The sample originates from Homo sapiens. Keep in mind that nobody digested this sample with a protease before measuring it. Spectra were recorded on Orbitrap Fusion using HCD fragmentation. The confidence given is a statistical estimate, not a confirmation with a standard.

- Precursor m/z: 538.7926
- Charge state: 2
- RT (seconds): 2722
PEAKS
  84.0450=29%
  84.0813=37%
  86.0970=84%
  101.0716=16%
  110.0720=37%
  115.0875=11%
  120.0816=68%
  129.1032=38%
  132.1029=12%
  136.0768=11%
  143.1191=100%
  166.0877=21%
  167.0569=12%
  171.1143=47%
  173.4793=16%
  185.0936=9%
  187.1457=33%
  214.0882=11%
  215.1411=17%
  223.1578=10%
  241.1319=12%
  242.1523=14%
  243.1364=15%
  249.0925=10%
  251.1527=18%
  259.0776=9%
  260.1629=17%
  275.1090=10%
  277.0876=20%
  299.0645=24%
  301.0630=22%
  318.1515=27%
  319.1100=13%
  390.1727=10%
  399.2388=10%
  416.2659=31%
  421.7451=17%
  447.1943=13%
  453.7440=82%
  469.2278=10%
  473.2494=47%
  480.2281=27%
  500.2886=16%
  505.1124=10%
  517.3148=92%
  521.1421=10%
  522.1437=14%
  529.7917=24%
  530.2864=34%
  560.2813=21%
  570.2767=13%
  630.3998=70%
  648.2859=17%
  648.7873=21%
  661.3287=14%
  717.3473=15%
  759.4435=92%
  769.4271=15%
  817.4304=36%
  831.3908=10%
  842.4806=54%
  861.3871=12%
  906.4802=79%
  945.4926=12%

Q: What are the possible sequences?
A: AVM[+15.9949]ELTRQL
Probability correct: 99%

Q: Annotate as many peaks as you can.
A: a2 143.1191, y6 759.4435, y4 517.3148, immonium L/I 86.0970, y7²⁺ 453.7440, y7 906.4802, y5 630.3998, y7-CH4SO 842.4806, b8²⁺ 473.2494, b2 171.1143, b7 817.4304, prec-NH3²⁺ 530.2864, internal LT-CO 187.1457, y3 416.2659, immonium E-H2O 84.0450, b3 318.1515, prec-H2O²⁺ 529.7917, b5 560.2813, internal M[+15.9949]E 277.0876, y7-CH4SO²⁺ 421.7451, y2 260.1629, internal LT 215.1411, y4-NH3 500.2886, immonium Q 101.0716, y2-NH3 243.1364, y2-H2O 242.1523, b6 661.3287, b4 447.1943, y1 132.1029, b8 945.4926, internal M[+15.9949]EL 390.1727, internal M[+15.9949]E-CO 249.0925, y3-NH3 399.2388, internal M[+15.9949]E-H2O 259.0776

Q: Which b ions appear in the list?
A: b2, b3, b4, b5, b6, b7 and b8.